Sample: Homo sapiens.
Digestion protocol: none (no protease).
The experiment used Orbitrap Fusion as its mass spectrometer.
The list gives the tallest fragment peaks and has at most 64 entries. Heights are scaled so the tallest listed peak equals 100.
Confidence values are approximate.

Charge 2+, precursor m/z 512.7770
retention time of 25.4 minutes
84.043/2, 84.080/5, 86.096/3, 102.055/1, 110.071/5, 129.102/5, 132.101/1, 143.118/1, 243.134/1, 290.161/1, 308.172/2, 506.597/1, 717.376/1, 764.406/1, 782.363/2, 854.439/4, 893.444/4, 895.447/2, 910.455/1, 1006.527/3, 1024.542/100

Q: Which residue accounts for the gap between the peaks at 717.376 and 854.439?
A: The interval measures 137.063 and matches histidine (H), residue mass 137.059.

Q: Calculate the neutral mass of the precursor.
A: 1023.539 Da, from (m/z − 1.00728) × 2.

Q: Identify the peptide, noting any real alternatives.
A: GLHAKQEEL - 0.99

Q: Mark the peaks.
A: imm E-H2O = 84.04, imm K-NH3 = 84.08, imm L/I = 86.10, imm E = 102.06, imm H = 110.07, y1 = 132.10, a2 = 143.12, y2-H2O = 243.13, b3-H2O = 290.16, b3 = 308.17, y6 = 717.38, b7 = 764.41, y7 = 854.44, b8 = 893.44, prec = 1024.54

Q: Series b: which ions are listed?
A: b3, b7 and b8.

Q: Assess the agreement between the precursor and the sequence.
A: That is an error of +4.4 ppm, since the calculated m/z is 512.7747.

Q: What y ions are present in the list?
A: y1, y6 and y7.